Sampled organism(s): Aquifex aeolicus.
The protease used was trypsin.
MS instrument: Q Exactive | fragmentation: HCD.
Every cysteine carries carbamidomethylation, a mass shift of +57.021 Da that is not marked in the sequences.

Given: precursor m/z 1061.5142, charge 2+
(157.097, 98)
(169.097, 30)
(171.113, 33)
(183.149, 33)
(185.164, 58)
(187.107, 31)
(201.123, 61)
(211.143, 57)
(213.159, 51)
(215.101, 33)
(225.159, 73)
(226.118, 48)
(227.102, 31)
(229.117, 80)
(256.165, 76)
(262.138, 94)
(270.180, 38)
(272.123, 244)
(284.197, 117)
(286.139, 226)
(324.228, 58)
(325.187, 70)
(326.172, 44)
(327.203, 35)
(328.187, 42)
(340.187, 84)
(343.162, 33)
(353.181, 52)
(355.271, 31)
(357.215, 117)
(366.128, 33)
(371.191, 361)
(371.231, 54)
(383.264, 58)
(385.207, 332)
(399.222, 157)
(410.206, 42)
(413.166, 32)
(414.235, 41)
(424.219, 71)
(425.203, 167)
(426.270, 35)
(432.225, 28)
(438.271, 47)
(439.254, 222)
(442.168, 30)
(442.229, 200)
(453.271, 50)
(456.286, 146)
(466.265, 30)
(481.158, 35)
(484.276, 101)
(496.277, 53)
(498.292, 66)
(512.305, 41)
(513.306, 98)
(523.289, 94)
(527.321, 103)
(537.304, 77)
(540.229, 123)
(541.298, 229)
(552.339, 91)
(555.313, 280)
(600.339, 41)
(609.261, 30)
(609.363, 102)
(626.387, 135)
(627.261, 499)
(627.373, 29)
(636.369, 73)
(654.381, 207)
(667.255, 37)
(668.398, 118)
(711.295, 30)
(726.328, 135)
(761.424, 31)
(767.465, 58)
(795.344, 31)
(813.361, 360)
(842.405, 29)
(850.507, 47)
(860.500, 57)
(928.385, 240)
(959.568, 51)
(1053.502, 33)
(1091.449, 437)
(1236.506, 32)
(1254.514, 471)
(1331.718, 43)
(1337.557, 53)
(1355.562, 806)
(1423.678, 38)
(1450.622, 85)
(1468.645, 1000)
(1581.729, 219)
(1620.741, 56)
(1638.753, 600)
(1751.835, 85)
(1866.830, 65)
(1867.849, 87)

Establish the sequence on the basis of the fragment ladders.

For the precursor at m/z 1061.5142 in charge state 2+, the neutral mass is 2121.014 Da.

y-ion series, C-terminus onward, starting at 19.018 (water plus a proton):
y2 262.138: +243.120 = tentatively D + K, or G + W, or R + S, order unknown
y3 425.203: +163.065 = Y
y4 540.229: +115.026 = D
y5 627.261: +87.032 = S
y6 726.328: +99.067 = V
y7 813.361: +87.033 = S
y8 928.385: +115.024 = D
y9 1091.449: +163.064 = Y
y10 1254.514: +163.065 = Y
y11 1355.562: +101.048 = T
y12 1468.645: +113.083 = L/I
y13 1581.729: +113.084 = L/I
y14 1638.753: +57.024 = G
y15 1751.835: +113.082 = L/I
Step from the last y ion to MH+: 370.19 = a gap, not read here

Starting from a proton (1.007), the b series reads from the N-terminus:
b? 157.097: +156.090 = tentatively R, or G + V, order unknown
b? 256.165: +99.068 = V
b? 371.191: +115.026 = D
b? 484.276: +113.085 = L/I
b? 541.298: +57.022 = G
b? 654.381: +113.083 = L/I
b? 767.465: +113.084 = L/I

Together the steps give <gap 156.090>VDLGLLTYYDSVSDY<gap 243.120>, with each open stretch written as its mass. L is written for L/I.

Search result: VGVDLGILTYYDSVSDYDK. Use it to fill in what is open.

156.090 Da is VG, whose residues add up to 156.090.
243.120 Da is DK, whose residues add up to 243.122.
The whole peptide comes to 2121.015 Da, against 2121.014 measured.

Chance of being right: 99%
Annotated peaks: 1468.645: y12+, 1355.562: y11+, 1638.753: y14+, 627.261: y5+, 1254.514: y10+, 1091.449: y9+, 371.191: b4+, 813.361: y7+, 385.207: int. GVDL, 272.123: int. GVD, 928.385: y8+, 541.298: b6+, 1581.729: y13+, 654.381: b7+, 425.203: y3+, 399.222: int. DLGI, 726.328: y6+, 626.387: a7+, 540.229: y4+, 284.197: int. LGI, 484.276: b5+, 513.306: a6+, 157.097: b2+, 523.289: b6-H2O+, 262.138: y2+, 1450.622: y12-H2O+, 1751.835: y15+, 256.165: b3+, 636.369: b7-H2O+, 767.465: b8+, 1620.741: y14-H2O+, 1337.557: y11-H2O+, 353.181: b4-H2O+, 850.507: b9-H2O+, 328.187: int. VDL, 481.158: int. SDYD, 366.128: int. YDS, 171.113: int. LG, 215.101: int. VD, 1236.506: y10-H2O+, 795.344: y7-H2O+, 187.107: int. SV, 466.265: b5-H2O+, 169.097: int. SV-H2O
Apparently also in the isolation window: VEGYTVTPEGEGYEPLEGSDIVVITAGFPR (3+, m/z 1061.19): 229.117: b2+, 286.139: b3+, 761.424: y7+, 860.500: y8+, 959.568: y9+